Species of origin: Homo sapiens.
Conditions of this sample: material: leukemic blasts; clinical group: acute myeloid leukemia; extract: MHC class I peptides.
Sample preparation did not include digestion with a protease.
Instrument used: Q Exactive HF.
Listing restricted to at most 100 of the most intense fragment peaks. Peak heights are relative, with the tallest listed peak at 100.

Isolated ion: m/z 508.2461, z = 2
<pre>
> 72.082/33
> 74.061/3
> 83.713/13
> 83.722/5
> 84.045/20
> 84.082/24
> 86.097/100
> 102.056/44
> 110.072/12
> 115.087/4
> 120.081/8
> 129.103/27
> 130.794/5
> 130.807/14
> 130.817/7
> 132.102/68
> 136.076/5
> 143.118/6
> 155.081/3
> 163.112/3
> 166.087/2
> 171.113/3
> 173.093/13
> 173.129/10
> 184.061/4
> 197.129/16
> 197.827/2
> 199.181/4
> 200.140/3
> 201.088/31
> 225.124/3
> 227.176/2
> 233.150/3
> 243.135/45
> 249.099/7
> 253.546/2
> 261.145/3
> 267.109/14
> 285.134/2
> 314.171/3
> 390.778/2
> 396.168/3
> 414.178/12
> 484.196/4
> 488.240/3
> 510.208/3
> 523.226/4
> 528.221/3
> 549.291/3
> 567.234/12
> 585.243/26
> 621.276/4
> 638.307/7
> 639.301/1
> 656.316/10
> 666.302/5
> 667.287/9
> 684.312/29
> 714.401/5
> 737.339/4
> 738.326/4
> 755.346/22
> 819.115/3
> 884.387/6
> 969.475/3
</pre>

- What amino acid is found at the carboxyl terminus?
  L/I, that is, leucine or isoleucine.

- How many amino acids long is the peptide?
  Number of residues: 9.

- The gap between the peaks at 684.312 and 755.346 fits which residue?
  That is a gap of 71.034, so it matches alanine (A) (residue mass 71.037).

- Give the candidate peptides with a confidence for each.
  EHFNGVAEL
Conf.: near certain, 99%

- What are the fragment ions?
  132.10 (y1), 261.15 (y2), 267.11 (b2), 414.18 (b3), 528.22 (b4), 585.24 (b5), 684.31 (b6), 755.35 (b7), 884.39 (b8), 243.14 (y2-H2O), 314.17 (y3-H2O), 249.10 (b2-H2O), 396.17 (b3-H2O), 510.21 (b4-H2O), 567.23 (b5-H2O), 666.30 (b6-H2O), 667.29 (b6-NH3), 737.34 (b7-H2O), 738.33 (b7-NH3), 102.06 (a1), 656.32 (a6), 143.12 (int(VA-CO)), 171.11 (int(VA)), 173.09 (int(AE-CO)), 201.09 (int(AE)), 285.13 (int(HF)), 72.08 (imm V), 84.05 (imm E-H2O), 86.10 (imm L/I), 110.07 (imm H), 120.08 (imm F)

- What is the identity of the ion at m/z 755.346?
  Peak at m/z 755.346, assigned b7: the first 7 residues (EHFNGVA), charge 1+.

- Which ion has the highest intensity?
  The peak at m/z 86.097 is imm L/I: the immonium ion of leucine or isoleucine.

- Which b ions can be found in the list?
  b2, b3, b4, b5, b6, b7 and b8.

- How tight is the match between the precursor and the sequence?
  The error is +0.6 ppm relative to the theoretical m/z of 508.2458.